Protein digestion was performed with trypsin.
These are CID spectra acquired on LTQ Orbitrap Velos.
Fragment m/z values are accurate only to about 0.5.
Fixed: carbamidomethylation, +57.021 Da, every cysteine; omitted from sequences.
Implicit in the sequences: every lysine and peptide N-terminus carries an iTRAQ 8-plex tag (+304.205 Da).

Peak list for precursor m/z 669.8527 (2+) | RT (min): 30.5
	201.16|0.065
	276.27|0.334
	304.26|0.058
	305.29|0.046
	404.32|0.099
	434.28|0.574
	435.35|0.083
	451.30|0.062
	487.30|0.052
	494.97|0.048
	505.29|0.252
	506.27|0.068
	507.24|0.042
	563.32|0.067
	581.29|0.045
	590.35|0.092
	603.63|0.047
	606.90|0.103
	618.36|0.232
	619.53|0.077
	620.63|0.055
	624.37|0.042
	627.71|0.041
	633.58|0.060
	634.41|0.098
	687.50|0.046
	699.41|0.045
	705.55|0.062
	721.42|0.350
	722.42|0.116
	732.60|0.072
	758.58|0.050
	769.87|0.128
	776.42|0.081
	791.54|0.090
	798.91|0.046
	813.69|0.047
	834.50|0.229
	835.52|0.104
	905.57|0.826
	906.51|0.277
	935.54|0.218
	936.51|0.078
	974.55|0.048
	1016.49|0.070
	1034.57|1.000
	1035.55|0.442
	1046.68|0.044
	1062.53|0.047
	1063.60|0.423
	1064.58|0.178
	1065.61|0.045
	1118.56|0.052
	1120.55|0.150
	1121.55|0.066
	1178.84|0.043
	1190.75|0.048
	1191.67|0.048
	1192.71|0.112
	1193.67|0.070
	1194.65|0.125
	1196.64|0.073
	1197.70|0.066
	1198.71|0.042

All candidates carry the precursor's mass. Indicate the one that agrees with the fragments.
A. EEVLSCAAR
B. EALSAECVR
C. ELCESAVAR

B, which is EALSAECVR.

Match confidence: almost certain, 99%
Matched peaks: 905.57 y8; 434.28 y3 or b1; 721.42 y6; 906.51 y8 13C; 505.29 b2; 618.36 b3; 834.50 y7; 722.42 y6 13C; 835.52 y7 13C; 634.41 y5; 590.35 a3; 776.42 b5; 619.53 b3 13C; 506.27 b2 13C; 563.32 y4; 705.55 b4; 487.30 b2-H2O; 758.58 b5-H2O; 687.50 b4-H2O; 1065.61 b7